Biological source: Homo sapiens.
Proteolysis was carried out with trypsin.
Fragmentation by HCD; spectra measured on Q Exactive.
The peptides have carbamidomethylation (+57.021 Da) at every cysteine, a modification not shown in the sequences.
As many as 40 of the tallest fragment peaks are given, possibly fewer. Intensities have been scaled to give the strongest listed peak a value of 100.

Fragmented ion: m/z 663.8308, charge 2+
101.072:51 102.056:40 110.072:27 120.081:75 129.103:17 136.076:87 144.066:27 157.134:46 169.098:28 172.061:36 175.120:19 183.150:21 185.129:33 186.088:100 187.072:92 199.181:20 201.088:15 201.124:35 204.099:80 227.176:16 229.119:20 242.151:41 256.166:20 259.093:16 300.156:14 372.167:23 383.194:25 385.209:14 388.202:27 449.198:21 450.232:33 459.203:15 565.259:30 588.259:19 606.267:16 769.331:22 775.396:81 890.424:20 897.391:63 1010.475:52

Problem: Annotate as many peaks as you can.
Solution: y2 +QG = 204.10, b3 +SFH = 372.17, b4 +S = 459.20, b5 +F = 606.27, b6 +Y = 769.33, b7 +Q = 897.39, b7 2+ = 449.20, b8 +L = 1010.48, y2-H2O = 186.09, y2-NH3 = 187.07, y3-NH3 = 300.16, b5-H2O = 588.26, LL-CO internal = 199.18, LL internal = 227.18, QL internal = 242.15, immonium Q = 101.07, immonium H = 110.07, immonium F = 120.08, immonium Y = 136.08

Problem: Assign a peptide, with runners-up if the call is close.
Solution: SFHSFYQLLQG
How sure: very high
Could also be: none close

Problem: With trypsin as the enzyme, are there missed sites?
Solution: Missed cleavages: none.

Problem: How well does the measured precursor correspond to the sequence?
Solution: The mass error is +5.0 ppm, as the calculated m/z is 663.8275.

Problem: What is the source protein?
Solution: Unconventional myosin-Id (MYO1D, O94832), residues 200 to 210.

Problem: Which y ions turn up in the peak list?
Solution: y2.